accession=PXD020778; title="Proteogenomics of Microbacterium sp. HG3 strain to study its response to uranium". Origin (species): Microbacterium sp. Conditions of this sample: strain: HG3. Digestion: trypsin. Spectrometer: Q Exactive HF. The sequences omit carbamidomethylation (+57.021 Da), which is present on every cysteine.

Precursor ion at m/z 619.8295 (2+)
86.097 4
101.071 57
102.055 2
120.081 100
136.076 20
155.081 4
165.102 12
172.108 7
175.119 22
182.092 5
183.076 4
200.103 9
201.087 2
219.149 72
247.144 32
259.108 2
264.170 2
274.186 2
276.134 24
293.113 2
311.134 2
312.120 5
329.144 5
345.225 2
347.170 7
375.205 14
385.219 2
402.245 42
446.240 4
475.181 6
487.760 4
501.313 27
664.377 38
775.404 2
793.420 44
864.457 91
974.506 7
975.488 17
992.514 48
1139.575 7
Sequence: VFQAEYVGAVR, probability 0.99
Modified residues: none | Theoretical neutral mass: 1237.6455 Da | Precursor mass error: -0.9 ppm | Share of listed intensity explained: 95% | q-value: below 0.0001 | Measured neutral mass: 1237.644 Da
Interpreted peaks:
86.097 4 none
101.071 57 immonium Q
102.055 2 immonium E
120.081 100 immonium F
136.076 20 immonium Y
155.081 4 none
165.102 12 none
172.108 7 internal QA-CO
175.119 22 y1+
182.092 5 none
183.076 4 internal AE-H2O
200.103 9 internal QA
201.087 2 internal AE
219.149 72 a2+
247.144 32 b2+
259.108 2 none
264.170 2 none
274.186 2 y2+
276.134 24 internal FQ
293.113 2 internal EY
311.134 2 internal QAE-H2O
312.120 5 none
329.144 5 internal QAE
345.225 2 y3+
347.170 7 internal FQA
375.205 14 b3+
385.219 2 y4-NH3+
402.245 42 y4+
446.240 4 b4+
475.181 6 none
487.760 4 y9-H2O++
501.313 27 y5+
664.377 38 y6+
775.404 2 y7-H2O+
793.420 44 y7+
864.457 91 y8+
974.506 7 y9-H2O+
975.488 17 y9-NH3+
992.514 48 y9+
1139.575 7 y10+